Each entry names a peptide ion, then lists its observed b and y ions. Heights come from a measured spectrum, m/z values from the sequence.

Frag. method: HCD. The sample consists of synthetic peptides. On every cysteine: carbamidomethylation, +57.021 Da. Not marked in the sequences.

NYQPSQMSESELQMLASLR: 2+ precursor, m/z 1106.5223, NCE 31
175.119	244	y1
278.114	634	b2
288.203	101	y2
375.235	412	y3
406.172	914	b3
446.272	654	y4
559.356	304	y5
690.397	359	y6
718.315	105	b6
818.455	308	y7
903.940	410	y16++
931.539	357	y8
1060.582	244	y9
1147.614	692	y10
1276.657	345	y11
1363.689	999	y12
1494.729	536	y13
1806.872	683	y16

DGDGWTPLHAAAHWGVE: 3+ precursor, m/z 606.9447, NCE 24
148.060	711	y1
173.056	176	b2
247.129	61	y2
288.083	199	b3
345.104	78	b4
489.233	65	y9++
490.230	46	y4
531.183	73	b5
594.301	538	y11++
632.231	44	b6
644.825	999	y12++
737.865	294	y13++
766.376	516	y14++
823.889	223	y15++

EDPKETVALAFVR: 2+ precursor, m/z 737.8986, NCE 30
175.119	79	y1
245.077	22	b2
274.187	9	y2
421.256	36	y3
492.293	50	y4
567.338	105	y10++
599.267	23	b5
605.377	77	y5
615.864	999	y11++
673.377	24	y12++
676.414	209	y6
700.315	12	b6
775.482	107	y7
876.530	295	y8
1005.573	361	y9
1133.668	33	y10
1230.720	22	y11

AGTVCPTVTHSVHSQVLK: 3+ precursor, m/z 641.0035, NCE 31
129.066	15	b2
147.113	72	y1
230.114	158	b3
260.197	29	y2
329.182	19	b4
359.265	18	y3
517.791	21	y9++
556.264	30	b11++
568.315	58	y10++
574.356	58	y5
668.373	102	y12++
711.415	56	y6
716.899	999	y13++
796.914	812	y14++
810.483	59	y7
846.448	184	y15++
896.972	23	y16++
897.515	108	y8
925.483	30	y17++
1034.574	73	y9
1135.622	101	y10

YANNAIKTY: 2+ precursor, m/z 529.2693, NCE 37
182.081	500	y1
235.108	611	b2
283.129	398	y2
349.151	143	b3
411.224	999	y3
412.219	134	y7++
463.194	64	b4
524.308	214	y4
534.231	177	b5
595.345	107	y5
647.315	29	b6
709.388	76	y6
823.431	114	y7
876.457	39	b8
894.468	87	y8

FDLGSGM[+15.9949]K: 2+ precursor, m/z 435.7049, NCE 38
147.113	999	y1
248.115	103	y5++
263.103	725	b2
294.148	240	y2
351.170	164	y3
438.202	289	y4
495.223	527	y5
608.307	268	y6
723.334	174	y7

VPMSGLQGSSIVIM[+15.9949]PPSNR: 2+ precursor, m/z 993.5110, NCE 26
175.119	27	y1
197.128	22	b2
415.201	29	b4
473.247	21	y4
570.299	999	y5
585.307	128	b6
713.365	193	b7
717.335	273	y6
770.387	25	b8
830.419	234	y7
857.419	30	b9
929.487	231	y8
943.977	242	y18++
944.451	162	b10
1042.571	80	y9
1057.535	124	b11
1129.603	86	y10
1156.603	116	b12
1216.635	72	y11
1269.687	162	b13
1273.657	214	y12
1401.715	108	y13
1416.723	273	b14

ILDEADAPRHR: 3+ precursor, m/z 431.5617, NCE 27
175.119	72	y1
227.175	54	b2
283.169	11	y4++
312.178	12	y2
318.688	270	y5++
342.202	8	b3
376.202	13	y6++
411.720	81	y7++
476.241	215	y8++
533.755	999	y9++
565.332	8	y4
590.297	605	y10++
636.369	9	y5
751.396	4	y6

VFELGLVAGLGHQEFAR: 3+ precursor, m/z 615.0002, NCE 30
175.119	109	y1
246.156	17	y2
247.144	749	b2
376.187	440	b3
393.224	71	y3
394.196	49	y6++
422.707	45	y7++
479.249	40	y8++
489.271	41	b4
507.759	229	y9++
522.267	80	y4
543.278	557	y10++
546.292	41	b5
592.812	528	y11++
649.354	162	y12++
650.326	159	y5
659.376	47	b6
677.865	999	y13++
734.407	639	y14++
787.385	145	y6
798.928	596	y15++
799.422	465	b15++
844.406	389	y7
872.462	216	y16++
957.490	89	y8
1014.512	342	y9
1085.549	416	y10
1184.617	135	y11
1354.723	41	y13

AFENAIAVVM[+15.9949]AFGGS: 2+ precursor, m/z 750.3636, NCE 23
106.050	46	y1
219.113	55	b2
220.093	96	y3
367.161	111	y4
438.198	134	y5
533.235	294	b5
585.234	370	y6
646.320	379	b6
684.302	999	y7
717.357	241	b7
783.371	304	y8
816.425	398	b8
854.408	320	y9
915.493	176	b9
967.492	71	y10
1062.529	66	b10
1133.566	96	b11
1280.634	102	b12

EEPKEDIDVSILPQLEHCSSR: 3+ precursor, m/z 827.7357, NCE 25
175.119	52	y1
259.092	77	b2
323.640	54	y5++
444.703	29	y7++
509.214	73	y4
528.248	58	b9++
557.259	948	y9++
571.764	142	b10++
613.801	241	y10++
646.273	75	y5
670.343	44	y11++
684.848	35	b12++
713.859	87	y12++
763.393	91	y13++
775.315	91	y6
797.404	89	b14++
820.907	68	y14++
877.449	47	y15++
888.399	67	y7
934.962	62	y16++
956.421	74	b8
999.483	132	y17++
1016.458	55	y8
1112.057	125	y19++
1113.511	999	y9
1142.521	126	b10
1226.595	102	y10
1255.605	123	b11
1368.689	95	b12